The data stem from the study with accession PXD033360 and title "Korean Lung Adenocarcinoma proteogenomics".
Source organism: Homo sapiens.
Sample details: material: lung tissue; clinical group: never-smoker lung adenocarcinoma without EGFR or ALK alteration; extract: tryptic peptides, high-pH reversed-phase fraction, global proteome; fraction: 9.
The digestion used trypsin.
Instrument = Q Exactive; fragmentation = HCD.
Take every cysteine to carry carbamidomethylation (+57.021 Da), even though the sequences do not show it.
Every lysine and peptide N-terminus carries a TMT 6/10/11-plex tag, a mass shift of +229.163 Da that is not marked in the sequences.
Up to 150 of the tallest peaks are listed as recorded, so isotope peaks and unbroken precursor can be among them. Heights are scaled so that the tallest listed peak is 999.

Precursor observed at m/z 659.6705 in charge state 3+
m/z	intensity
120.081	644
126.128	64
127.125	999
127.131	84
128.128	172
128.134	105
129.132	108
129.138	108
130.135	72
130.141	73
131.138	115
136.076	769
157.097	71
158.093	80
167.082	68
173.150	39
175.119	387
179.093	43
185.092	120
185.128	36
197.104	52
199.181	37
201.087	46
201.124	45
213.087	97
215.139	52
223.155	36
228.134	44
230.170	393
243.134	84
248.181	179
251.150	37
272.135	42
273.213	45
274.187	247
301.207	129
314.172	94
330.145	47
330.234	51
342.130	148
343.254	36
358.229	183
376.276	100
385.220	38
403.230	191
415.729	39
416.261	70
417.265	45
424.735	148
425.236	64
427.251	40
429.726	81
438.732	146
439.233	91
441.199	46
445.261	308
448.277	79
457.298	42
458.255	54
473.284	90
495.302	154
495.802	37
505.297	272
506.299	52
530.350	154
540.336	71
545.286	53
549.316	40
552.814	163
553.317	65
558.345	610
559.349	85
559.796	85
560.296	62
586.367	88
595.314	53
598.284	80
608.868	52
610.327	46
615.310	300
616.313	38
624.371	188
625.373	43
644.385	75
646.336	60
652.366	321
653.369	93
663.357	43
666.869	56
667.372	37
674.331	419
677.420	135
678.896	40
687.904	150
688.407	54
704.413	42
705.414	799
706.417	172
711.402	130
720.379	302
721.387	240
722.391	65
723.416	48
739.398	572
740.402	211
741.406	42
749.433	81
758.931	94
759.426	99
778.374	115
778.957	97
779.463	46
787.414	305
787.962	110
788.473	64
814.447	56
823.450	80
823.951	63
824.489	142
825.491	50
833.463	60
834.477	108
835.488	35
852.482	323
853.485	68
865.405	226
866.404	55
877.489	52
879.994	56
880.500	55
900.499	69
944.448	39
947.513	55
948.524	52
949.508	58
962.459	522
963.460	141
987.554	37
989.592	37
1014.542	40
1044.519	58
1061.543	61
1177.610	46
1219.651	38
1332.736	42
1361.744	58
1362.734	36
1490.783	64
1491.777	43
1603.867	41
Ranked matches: {"QSLFFYPSYPDEVR": 0.99}
Mods: only the fixed ones
Precursor mass error: +0.7 ppm
Intensity explained: 53%
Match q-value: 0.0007
Source protein: Arylsulfatase A (ARSA, P15289)
Position in protein: 371-384
Protein's organism: Homo sapiens
Measured neutral mass: 1975.990 Da
Order taken from the database: P10-D11
Peak identities:
120.081  imm. F
126.128  reporter ion
127.125  reporter ion
127.131  reporter ion
128.128  reporter ion
128.134  reporter ion
129.132  reporter ion
129.138  reporter ion
130.135  reporter ion
130.141  reporter ion
131.138  reporter ion
136.076  imm. Y
157.097  PS-28 internal
158.093  y1-17
167.082  PS-18 internal
175.119  y1
185.092  PS internal
201.124  SL internal
213.087  PD internal
230.170  cleaved tag
274.187  y2
330.234  a1
342.130  PDE internal
358.229  b1
385.220  y3-18
403.230  y3
427.251  b2-18
441.199  PDEV internal
445.261  b2
530.350  a3
540.336  b3-18
558.345  b3
559.349  b3 13C
598.284  y5-17
615.310  y5
616.313  y5 13C
677.420  a4
705.414  b4
706.417  b4 13C
778.374  y6
824.489  a5
825.491  a5 13C
834.477  b5-18
852.482  b5
853.485  b5 13C
865.405  y7
866.404  y7 13C
944.448  y8-18
962.459  y8
963.460  y8 13C